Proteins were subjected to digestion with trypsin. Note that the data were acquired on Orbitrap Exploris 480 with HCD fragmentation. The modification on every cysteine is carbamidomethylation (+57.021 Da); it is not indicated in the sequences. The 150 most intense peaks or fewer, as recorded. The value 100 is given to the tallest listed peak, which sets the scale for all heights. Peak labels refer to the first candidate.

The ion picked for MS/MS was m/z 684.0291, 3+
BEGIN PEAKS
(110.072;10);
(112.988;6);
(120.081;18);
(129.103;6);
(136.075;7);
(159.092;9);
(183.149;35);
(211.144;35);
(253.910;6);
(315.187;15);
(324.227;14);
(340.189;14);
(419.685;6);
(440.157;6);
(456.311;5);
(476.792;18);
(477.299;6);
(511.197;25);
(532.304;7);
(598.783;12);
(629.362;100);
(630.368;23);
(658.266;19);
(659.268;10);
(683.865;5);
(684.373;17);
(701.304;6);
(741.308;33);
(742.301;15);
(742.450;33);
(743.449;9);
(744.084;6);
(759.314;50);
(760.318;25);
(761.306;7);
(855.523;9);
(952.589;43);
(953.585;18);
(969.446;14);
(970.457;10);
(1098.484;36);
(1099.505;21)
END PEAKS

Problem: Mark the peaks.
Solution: 532.304: y5, 629.362: y6, 315.187: y6++, 742.450: y7, 855.523: y8, 952.589: y9, 476.792: y9++, 440.157: b3, 511.197: b4, 658.266: b5, 759.314: b6, 969.446: b8, 1098.484: b9, 129.103: y1-H2O, 741.308: b6-H2O, 419.685: b7-H2O++, 183.149: internal PL-CO, 211.144: internal PL, 324.227: internal PLL, 340.189: internal PLE, 110.072: imm(H), 120.081: imm(F), 630.368: y6 isotope, 659.268: b5 isotope, 743.449: y7 isotope, 760.318: b6 isotope, 953.585: y9 isotope, 970.457: b8 isotope

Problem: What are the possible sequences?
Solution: [Acetyl]-MEHAFTPLEPLLPTGNLK
Match confidence: 99%